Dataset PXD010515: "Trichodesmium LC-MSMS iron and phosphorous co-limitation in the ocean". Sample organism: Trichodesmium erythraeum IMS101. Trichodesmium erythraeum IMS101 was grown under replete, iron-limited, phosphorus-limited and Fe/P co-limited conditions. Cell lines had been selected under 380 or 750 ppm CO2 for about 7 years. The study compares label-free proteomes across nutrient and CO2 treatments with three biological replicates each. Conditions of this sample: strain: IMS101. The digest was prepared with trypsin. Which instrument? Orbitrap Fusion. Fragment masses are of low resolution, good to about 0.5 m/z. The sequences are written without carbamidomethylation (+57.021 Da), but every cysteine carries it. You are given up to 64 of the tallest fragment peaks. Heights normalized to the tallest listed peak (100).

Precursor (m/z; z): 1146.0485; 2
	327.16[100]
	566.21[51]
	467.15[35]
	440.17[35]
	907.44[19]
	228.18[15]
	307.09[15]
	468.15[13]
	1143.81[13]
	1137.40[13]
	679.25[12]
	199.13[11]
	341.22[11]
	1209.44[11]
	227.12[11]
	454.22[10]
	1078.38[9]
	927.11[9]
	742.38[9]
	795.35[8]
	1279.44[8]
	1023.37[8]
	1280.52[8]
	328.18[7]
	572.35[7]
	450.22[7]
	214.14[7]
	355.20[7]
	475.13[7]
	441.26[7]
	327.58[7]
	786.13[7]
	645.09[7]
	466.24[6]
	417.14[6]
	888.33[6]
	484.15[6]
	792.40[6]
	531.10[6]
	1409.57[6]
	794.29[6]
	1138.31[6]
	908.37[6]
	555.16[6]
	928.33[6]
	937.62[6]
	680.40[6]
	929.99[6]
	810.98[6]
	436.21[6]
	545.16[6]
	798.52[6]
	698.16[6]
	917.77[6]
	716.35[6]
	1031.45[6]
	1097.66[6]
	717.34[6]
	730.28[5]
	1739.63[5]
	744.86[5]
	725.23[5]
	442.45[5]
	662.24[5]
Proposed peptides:
- VVQILGSDAEAADDLDIVCCK (confidence 99%)
Explained intensity: 51%; Bonds covered: 10 of 20; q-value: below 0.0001; Species: Trichodesmium erythraeum; Observed mass: 2290.082 Da
Labelled peaks: y2 (307.09) | y3 (467.15) | y4 (566.21) | y5 (679.25) | y6 (794.29) | y7 (907.44) | y11 (1279.44) | b2 (199.13) | b3 (327.16) | b4 (440.17) | y3-NH3 (450.22) | y5-NH3 (662.24) | b8-NH3 (795.35) | b4 iso1 (441.26) | y3 iso1 (468.15) | y7 iso1 (908.37) | y11 iso1 (1280.52)